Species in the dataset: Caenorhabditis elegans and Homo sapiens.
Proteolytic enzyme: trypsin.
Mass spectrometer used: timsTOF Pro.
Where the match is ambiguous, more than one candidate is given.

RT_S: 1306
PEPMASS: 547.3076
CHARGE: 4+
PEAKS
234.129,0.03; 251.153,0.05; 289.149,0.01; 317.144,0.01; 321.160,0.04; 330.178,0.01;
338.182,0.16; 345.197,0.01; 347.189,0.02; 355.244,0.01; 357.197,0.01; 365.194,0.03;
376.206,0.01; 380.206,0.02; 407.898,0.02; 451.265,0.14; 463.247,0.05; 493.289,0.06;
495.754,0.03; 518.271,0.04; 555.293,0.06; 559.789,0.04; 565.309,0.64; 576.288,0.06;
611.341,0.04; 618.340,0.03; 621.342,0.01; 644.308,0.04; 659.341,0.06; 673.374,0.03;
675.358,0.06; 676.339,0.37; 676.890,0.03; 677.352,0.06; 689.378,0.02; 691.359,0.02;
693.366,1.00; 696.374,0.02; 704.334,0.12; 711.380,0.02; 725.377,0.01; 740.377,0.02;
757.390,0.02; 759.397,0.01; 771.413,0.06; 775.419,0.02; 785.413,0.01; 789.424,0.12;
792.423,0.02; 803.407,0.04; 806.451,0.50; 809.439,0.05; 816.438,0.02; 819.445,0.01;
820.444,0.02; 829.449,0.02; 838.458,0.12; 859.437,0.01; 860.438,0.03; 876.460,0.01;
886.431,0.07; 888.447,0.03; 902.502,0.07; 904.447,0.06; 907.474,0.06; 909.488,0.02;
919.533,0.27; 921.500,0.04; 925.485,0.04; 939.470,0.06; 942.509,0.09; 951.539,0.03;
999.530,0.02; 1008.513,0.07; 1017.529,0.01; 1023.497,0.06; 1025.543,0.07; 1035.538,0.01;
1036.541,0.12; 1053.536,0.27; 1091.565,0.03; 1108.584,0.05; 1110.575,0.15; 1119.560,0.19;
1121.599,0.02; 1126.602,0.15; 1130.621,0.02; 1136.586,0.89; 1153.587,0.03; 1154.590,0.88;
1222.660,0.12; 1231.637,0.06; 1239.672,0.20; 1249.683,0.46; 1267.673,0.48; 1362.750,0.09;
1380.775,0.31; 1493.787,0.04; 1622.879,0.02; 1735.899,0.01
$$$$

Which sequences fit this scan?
{"LHNKPTFSQTILIQNIYR": 0.99}

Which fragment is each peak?
251.153 b2; 317.144 int(SQT); 321.160 y2-NH3; 338.182 y2; 347.189 y5 2+; 365.194 b3; 380.206 int(HNK); 451.265 y3; 463.247 b8 2+; 493.289 b4; 518.271 b9-H2O 2+; 565.309 y4; 673.374 b6-H2O; 676.339 y5-NH3; 693.366 y5; 789.424 y6-NH3; 806.451 y6; 820.444 b7-H2O; 838.458 b7; 902.502 y7-NH3; 907.474 b8-H2O; 919.533 y7; 925.485 b8; 1035.538 b9-H2O; 1053.536 b9; 1126.602 a10; 1136.586 b10-H2O; 1154.590 b10; 1249.683 b11-H2O; 1267.673 b11; 1362.750 b12-H2O; 1380.775 b12

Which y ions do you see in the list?
y2, y3, y4, y5, y6 and y7.